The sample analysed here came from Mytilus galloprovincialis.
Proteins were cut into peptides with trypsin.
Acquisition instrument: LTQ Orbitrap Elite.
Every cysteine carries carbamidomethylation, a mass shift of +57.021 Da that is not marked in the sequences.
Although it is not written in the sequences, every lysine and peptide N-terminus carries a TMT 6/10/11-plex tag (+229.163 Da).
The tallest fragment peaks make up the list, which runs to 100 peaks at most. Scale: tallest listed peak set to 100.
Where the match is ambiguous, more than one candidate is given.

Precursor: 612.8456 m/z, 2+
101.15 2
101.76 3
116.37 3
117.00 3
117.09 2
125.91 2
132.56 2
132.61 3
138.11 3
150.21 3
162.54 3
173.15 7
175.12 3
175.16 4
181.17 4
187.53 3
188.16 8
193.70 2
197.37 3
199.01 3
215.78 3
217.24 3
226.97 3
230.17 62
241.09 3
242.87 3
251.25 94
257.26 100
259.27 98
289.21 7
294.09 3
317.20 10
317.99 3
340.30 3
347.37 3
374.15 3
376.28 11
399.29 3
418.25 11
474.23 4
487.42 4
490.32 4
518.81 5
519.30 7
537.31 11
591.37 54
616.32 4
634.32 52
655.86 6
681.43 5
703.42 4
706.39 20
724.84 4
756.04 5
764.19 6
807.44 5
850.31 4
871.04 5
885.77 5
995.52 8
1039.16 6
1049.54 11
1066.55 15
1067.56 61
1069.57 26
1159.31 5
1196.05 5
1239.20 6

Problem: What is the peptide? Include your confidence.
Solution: STTN[+0.9840]TNK (99%)

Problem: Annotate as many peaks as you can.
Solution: whole tag = 230.17, a1 = 289.21, b1 = 317.20, y1 = 376.28, b2 = 418.25, y2 = 490.32, b3 = 519.30, y3 = 591.37, b4-H2O = 616.32, b4 = 634.32, y4 = 706.39, y5 = 807.44

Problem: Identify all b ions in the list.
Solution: b1, b2, b3 and b4.

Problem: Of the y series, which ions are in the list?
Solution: y1, y2, y3, y4 and y5.

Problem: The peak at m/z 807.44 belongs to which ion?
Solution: You are looking at y5 at m/z 807.44, which corresponds to the last 5 residues (TNTNK), charge 1+.

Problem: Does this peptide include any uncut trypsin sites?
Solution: There are none.